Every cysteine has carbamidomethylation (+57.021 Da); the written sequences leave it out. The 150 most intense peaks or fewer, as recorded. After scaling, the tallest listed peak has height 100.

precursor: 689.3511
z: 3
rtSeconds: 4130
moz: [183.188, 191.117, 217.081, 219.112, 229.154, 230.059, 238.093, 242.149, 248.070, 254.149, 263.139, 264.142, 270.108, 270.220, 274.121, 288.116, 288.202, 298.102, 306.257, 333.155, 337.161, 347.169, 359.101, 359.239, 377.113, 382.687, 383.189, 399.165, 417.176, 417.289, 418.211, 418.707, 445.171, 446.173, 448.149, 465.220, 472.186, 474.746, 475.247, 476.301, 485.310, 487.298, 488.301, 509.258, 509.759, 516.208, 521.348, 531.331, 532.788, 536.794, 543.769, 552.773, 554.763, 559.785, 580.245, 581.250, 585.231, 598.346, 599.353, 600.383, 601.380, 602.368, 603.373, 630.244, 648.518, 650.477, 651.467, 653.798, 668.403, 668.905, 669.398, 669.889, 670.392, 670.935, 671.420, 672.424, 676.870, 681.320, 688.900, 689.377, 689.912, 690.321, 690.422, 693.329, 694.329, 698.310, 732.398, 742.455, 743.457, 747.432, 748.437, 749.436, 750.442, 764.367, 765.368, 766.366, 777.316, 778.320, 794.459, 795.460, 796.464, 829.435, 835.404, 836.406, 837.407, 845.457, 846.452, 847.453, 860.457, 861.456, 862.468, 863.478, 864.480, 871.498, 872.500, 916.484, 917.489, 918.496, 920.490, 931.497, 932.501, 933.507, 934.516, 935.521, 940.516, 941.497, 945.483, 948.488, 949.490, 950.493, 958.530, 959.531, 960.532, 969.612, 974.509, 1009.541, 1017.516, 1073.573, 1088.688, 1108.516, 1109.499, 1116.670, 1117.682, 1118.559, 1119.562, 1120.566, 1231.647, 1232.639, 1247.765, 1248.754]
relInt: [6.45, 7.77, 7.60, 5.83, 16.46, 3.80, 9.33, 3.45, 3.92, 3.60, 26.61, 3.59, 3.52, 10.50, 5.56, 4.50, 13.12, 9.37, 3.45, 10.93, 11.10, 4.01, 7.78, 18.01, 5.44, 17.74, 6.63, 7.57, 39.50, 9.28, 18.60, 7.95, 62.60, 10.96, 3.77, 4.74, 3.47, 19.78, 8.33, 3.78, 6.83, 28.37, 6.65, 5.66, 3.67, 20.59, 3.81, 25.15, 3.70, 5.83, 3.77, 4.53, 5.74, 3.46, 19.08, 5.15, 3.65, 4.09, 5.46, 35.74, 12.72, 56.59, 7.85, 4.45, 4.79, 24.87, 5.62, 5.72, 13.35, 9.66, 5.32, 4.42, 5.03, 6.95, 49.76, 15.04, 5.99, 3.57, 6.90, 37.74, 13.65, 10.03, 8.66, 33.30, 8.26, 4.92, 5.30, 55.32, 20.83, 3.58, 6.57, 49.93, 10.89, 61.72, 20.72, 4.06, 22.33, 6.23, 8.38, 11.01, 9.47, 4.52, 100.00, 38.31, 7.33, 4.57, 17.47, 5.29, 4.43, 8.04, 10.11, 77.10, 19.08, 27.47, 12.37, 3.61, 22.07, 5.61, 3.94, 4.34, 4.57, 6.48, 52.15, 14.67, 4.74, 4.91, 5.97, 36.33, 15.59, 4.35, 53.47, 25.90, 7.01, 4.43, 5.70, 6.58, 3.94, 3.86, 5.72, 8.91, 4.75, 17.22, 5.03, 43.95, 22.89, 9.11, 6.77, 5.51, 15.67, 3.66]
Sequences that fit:
1. (+43.01)-GHVGADLAALCSEAALQAIR [high]
Modifications: carbamylation on the N-terminus
Molecular formula: C86H144N28O29S
Theoretical neutral mass: 2065.0375 Da
Precursor error: -2.9 ppm
Protein: Transitional endoplasmic reticulum ATPase (VCP, P55072)
Residues the ladder does not order: G1-H2, G4-A5, I19-R20
Interpreted peaks: b9 = 835.404; b8 = 764.367; y7 = 742.455; y9 = 958.530; y6 = 671.420; y10 = 1118.559; b9 13C = 836.406; b10 = 948.488; y5 = 600.383; b7 = 693.329; y4 = 487.298; y8 = 871.498; y9 13C = 959.531; y10 13C = 1119.562; y7 13C = 743.457; b8 13C = 765.368; b10++ = 474.746; b6 = 580.245; y3 = 359.239; b8++ = 382.687; b10 13C = 949.490; y6 13C = 672.424; y2 = 288.202; y5 13C = 601.380; y8 13C = 872.500; b3 = 337.161; b2 = 238.093; y10 13C2 = 1120.566; b11 = 1108.516; b10++ 13C = 475.247; b7 13C = 694.329; int. CSE-H2O = 359.101; int. SE = 217.081; b9 13C2 = 837.407; y9 13C2 = 960.532; y11 = 1231.647; y4 13C = 488.301; b8++ 13C = 383.189; b11++ = 554.763; b13-H2O++ = 653.798; y19-H2O++ = 974.509; int. LC = 274.121; y11 13C = 1232.639; int. CSE = 377.113; b6 13C = 581.250; y9-NH3 = 941.497; b5 = 465.220; y9-H2O = 940.516; int. SEA = 288.116; b10 13C2 = 950.493; b8 13C2 = 766.366; b7++ = 347.169; a10 = 920.490; int. CS = 248.070; int. CS-H2O = 230.059; int. CSEA = 448.149; int. SEA-H2O = 270.108; y10++ = 559.785; int. LQ = 242.149

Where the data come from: Source species: Homo sapiens. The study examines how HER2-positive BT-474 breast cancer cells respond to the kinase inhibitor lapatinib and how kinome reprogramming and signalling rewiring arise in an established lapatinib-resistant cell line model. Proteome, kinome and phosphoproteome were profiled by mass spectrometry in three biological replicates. Recorded for this sample: strain: BT-474; material: cultured breast cancer cells; extract: full proteome, hydrophilic strong anion exchange fractionation; fraction: 8. Fragmented by HCD.